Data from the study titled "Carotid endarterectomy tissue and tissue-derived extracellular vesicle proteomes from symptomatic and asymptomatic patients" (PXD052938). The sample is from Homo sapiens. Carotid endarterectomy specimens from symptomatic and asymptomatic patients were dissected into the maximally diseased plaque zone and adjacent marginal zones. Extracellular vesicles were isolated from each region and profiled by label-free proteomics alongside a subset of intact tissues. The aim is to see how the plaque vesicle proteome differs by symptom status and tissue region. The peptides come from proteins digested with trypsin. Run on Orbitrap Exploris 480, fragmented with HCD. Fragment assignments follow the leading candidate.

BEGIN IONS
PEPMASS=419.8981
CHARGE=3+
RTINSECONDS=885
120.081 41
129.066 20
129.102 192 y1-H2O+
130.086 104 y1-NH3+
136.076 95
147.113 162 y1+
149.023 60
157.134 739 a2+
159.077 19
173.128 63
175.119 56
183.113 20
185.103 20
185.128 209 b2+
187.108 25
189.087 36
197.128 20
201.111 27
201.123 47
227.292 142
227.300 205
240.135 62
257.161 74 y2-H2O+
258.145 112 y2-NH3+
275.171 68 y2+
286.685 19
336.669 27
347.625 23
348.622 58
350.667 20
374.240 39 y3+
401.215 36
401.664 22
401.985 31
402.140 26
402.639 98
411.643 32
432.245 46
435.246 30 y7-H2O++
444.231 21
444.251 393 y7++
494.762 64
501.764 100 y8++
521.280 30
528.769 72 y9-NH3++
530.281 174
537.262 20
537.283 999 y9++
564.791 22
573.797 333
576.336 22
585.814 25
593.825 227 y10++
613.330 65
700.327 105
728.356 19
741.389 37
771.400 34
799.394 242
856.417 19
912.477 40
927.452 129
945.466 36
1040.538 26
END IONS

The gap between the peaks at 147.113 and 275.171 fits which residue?
Difference 128.058, in line with glutamine (Q) (residue mass 128.059).

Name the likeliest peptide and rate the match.
ALADEREVVQK
P(correct): 99%

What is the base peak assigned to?
The ion y9++ accounts for m/z 537.283: the last 9 residues (ADEREVVQK), charge 2+.

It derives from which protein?
Spectrin beta chain, erythrocytic (SPTB, P11277), residues 47 to 57.

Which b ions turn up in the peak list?
b2.